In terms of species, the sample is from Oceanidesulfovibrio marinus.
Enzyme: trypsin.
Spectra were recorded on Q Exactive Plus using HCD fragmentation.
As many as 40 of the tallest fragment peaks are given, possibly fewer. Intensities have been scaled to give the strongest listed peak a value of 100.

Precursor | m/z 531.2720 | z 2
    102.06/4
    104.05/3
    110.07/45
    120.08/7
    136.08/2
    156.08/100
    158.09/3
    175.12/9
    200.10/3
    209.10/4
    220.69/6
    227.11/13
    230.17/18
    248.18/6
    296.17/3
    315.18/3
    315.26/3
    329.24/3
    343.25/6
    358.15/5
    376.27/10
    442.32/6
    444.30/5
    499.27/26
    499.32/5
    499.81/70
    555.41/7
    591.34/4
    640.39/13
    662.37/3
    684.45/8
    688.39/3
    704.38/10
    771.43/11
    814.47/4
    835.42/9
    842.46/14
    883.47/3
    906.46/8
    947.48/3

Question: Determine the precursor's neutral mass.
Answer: The neutral mass is 1060.529 Da, from (m/z − 1.00728) × 2.

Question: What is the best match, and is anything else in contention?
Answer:
1. [+229.1629]-LM[+15.9949]VDMAH, probability 0.95

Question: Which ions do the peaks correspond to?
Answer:
- immonium M, 104.05
- immonium H, 110.07
- y1+, 156.08
- y2-H2O+, 209.10
- y2+, 227.11
- tag ion, 230.17
- a1+, 315.26
- b1+, 343.25
- y3+, 358.15
- precursor-CH4SO++, 499.27
- b4-CH4SO+, 640.39
- b4+, 704.38
- b5-CH4SO+, 771.43
- b5+, 835.42
- b6-CH4SO+, 842.46
- b6+, 906.46